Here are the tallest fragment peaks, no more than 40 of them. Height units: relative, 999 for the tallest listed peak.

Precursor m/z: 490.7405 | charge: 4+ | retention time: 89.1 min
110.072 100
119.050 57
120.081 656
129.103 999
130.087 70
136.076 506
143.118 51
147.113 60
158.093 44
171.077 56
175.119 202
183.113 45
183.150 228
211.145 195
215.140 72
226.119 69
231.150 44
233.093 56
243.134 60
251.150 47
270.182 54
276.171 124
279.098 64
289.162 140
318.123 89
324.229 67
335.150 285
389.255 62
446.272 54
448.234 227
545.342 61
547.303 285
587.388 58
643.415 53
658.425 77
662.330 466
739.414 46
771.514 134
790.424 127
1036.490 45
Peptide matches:
- FKLEENYDMKDVLC(cam)R - 99%
Monoisotopic mass: 1958.9230 Da | Error: +5.0 ppm | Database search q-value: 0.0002 | From protein: NK13 (Serpinb6b, O08804)
Matched peaks: y1+ at 175.119, y2+ at 335.150, y3+ at 448.234, y4+ at 547.303, y5+ at 662.330, y6+ at 790.424, y8+ at 1036.490, b2+ at 276.171, b3+ at 389.255, y1-NH3+ at 158.093, y2-NH3+ at 318.123, internal LE-CO at 215.140, internal LE at 243.134, internal YD at 279.098, immonium F at 120.081, immonium Y at 136.076

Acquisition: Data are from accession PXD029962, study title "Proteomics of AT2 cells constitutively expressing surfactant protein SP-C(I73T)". In terms of species, the sample is from Mus musculus. AT2 cells isolated, proteins extracted by MPLEx, reduced, alkylated, trypsin digested, C18 desalted; nanoLC (70 cm C18) on Q Exactive HF-X, data-dependent HCD, label-free. Sample details: strain: C57BL/6J; material: isolated lung alveolar type 2 cells; genotype: Sftpc I73T knock-in (I73T/CreERT). Digestion of the proteins employed trypsin. The technique used to fragment the peptides was HCD.